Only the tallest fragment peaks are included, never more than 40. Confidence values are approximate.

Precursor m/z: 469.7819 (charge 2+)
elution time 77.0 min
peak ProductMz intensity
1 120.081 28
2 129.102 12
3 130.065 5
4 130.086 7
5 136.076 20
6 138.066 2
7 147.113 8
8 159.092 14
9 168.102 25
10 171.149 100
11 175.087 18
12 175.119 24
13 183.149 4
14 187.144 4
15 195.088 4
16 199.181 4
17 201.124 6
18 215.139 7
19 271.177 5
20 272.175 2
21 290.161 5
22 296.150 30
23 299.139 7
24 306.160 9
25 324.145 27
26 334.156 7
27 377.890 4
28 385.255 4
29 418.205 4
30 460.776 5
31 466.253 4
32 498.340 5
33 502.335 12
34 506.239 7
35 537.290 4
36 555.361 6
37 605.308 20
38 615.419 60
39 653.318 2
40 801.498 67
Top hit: HWITIIR
Chance of being right: 0.98
Other contenders: none close
Modifications: none; Mass error: -0.6 ppm; Bond coverage: 4 of 6; Neutral mass: 937.549 Da; Residues whose order the peaks leave open: T4-I6
Peaks accounted for: 159.092 immonium W; 175.119 y1; 187.144 IT-CO internal; 215.139 IT internal; 271.177 y2-NH3; 296.150 a2; 324.145 b2; 460.776 prec-H2O^2+; 502.335 y4; 615.419 y5; 801.498 y6

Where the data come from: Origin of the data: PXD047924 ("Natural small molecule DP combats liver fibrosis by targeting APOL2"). The sample was obtained from Homo sapiens. Recorded for this sample: strain: LX-2; material: hepatic stellate cell lysate (in vitro labeling); comparison: 10 µM DP-PT probe versus no-probe control. Enzyme used for proteolysis: trypsin. MS2 spectra: HCD, acquired on Q Exactive.